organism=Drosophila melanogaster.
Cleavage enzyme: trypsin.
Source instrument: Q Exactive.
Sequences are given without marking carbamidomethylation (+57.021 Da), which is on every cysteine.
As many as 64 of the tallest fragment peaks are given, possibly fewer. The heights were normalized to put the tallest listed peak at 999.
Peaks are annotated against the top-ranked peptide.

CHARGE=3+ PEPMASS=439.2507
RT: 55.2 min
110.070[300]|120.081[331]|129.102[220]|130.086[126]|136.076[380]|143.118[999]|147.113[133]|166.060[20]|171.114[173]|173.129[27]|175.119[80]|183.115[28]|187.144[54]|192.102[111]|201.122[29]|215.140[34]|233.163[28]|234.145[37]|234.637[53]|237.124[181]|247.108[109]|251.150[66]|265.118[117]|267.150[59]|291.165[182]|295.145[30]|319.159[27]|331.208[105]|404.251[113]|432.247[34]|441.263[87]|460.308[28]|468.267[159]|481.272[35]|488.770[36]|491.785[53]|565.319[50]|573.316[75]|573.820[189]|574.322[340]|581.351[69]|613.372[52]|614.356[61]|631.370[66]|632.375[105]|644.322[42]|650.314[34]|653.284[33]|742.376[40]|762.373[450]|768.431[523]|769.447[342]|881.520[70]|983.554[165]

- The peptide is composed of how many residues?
  Number of residues: 12.

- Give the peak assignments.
  110.070 imm(H); 129.102 y1-H2O; 130.086 y1-NH3; 136.076 imm(Y); 143.118 a2; 147.113 y1; 171.114 b2; 187.144 int(TI-CO); 215.140 int(TI); 234.145 y2; 237.124 int(YT-CO); 247.108 int(YT-H2O); 251.150 int(IH); 265.118 int(YT); 291.165 y3; 404.251 y4; 441.263 y8++; 491.785 y9++; 573.316 y10++; 613.372 y6-H2O; 614.356 y6-NH3; 631.370 y6; 768.431 y7; 881.520 y8

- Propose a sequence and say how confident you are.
  AVYTIHQVLGSK [99%]